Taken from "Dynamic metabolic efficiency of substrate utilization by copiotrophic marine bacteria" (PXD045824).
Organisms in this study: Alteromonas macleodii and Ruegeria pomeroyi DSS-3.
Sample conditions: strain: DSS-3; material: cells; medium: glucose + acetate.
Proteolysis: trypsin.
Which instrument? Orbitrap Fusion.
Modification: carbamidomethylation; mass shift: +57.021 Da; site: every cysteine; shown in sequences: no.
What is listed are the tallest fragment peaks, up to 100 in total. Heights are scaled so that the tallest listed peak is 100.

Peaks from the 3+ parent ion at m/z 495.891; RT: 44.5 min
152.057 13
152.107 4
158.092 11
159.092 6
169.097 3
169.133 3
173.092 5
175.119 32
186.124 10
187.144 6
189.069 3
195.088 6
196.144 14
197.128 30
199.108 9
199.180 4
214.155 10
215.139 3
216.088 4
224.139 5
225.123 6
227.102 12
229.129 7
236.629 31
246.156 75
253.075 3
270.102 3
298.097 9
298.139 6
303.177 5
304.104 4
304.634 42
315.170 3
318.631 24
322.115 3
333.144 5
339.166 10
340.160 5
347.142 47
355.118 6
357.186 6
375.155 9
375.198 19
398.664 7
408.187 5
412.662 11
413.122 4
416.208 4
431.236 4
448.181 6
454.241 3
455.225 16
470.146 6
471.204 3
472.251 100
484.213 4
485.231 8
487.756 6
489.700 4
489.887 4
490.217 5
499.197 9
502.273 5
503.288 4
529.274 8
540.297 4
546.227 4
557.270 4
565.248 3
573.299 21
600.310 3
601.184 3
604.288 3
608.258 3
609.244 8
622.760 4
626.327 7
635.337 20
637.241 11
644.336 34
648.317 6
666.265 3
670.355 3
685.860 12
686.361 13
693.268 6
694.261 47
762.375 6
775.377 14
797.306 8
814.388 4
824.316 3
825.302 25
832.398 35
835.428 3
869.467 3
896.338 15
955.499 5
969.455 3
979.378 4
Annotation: 175.119 y1 +R; 246.156 y2 +A; 375.198 y3 +E; 472.251 y4 +P; 236.629 y4²⁺; 573.299 y5 +T; 644.336 y6 +A; 775.377 y7 +M; 832.398 y8 +G; 969.455 y9 +H; 485.231 y9²⁺; 565.248 y10²⁺ +C; 622.760 y11²⁺ +D; 158.092 y1-NH3; 229.129 y2-NH3; 357.186 y3-H2O; 454.241 y4-H2O; 455.225 y4-NH3; 626.327 y6-H2O; 814.388 y8-H2O; 408.187 y8-NH3²⁺; 224.139 b2-H2O; 225.123 b2-NH3; 339.166 b3-H2O; 499.197 b4-H2O; 637.241 b5-NH3; 318.631 b5-H2O²⁺; 694.261 b6-NH3; 347.142 b6-H2O²⁺; 824.316 b7-H2O; 825.302 b7-NH3; 412.662 b7-H2O²⁺; 896.338 b8-NH3; 448.181 b8-H2O²⁺; 214.155 a2; 489.887 precursor-H2O³⁺; 490.217 precursor-NH3³⁺; 173.092 AT internal; 189.069 GM internal; 195.088 HG internal; 199.108 TP internal; 227.102 PE internal; 270.102 CH-CO internal; 298.097 CH internal; 298.139 PEA internal; 355.118 CHG internal; 413.122 DCH internal; 470.146 DCHG internal
ID: QLDCHGMATPEAR
Probability: 99%
Mods: only the fixed ones | Chemical formula: C59H96N20O21S2 | Calculated monoisotopic mass: 1484.6500 Da | Explained intensity: 68% | Backbone bonds with an ion: 11 of 12 | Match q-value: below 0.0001 | Protein match: Glucose-6-phosphate 1-dehydrogenase (zwf-2, Q5LP19) | Position in protein: 131-143 | Precursor neutral mass: 1484.651 Da | Stretches of unproven order: Q1-L2
Probably mixed in: LTSARPENIAQAGR (3+), giving 215.139 b2; 303.177 y3; 431.236 y4; 502.273 y5; 955.499 y9